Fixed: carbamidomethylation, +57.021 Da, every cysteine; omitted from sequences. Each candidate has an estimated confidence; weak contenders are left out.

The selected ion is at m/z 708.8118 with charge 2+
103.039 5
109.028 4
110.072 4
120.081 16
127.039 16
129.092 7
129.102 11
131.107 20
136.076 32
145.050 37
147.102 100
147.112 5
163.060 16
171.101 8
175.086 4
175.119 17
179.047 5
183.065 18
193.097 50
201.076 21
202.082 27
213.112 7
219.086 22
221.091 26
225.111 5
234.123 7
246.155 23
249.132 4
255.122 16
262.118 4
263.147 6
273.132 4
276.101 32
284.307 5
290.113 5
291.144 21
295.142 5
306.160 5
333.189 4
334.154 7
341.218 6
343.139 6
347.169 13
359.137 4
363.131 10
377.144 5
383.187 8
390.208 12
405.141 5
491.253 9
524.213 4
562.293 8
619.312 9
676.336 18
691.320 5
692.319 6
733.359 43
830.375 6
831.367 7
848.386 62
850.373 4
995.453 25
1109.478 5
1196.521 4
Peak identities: y(1) +R = 175.119; y(3) +GT = 333.189; y(4) +G = 390.208; y(5) +T = 491.253; y(6) +A = 562.293; y(7) +G = 619.312; y(8) +G = 676.336; y(9) +G = 733.359; y(10) +N[Deamidated] = 848.386; y(11) +F = 995.453; y(12) +N = 1109.478; y(13) +S = 1196.521; b(2) +GY = 221.091; y(10)-H2O = 830.375; y(10)-NH3 = 831.367; b(3)-H2O = 290.113; b(4)-NH3 = 405.141; a(2) = 193.097; internal NFN[Deamidated] = 377.144; immonium F = 120.081; immonium Y = 136.076
First choice: GYSNFN[Deamidated]GGGATGGTR (near certain, 99%)
Mods: deamidation on N6; Formula: C58H85N19O23; Precursor mass error: +1.7 ppm; Share of listed intensity explained: 40%; Protein match: Uncharacterized protein (CHLRE_02g092650v5, A8I9E5); Residues: 14-28; Measured neutral mass: 1415.609 Da; Order taken from the database: G1-Y2, G13-T14

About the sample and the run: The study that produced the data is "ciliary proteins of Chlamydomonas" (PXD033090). Source species: Chlamydomonas reinhardtii. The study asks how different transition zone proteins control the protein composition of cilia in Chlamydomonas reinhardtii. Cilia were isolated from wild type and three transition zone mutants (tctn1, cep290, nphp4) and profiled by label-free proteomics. Conditions of this sample: strain: 21gr (CC-1690, mt+); genotype: wild type; material: cilia. Protein cleavage by trypsin. For these measurements the instrument was Q Exactive HF and fragmentation was done by HCD.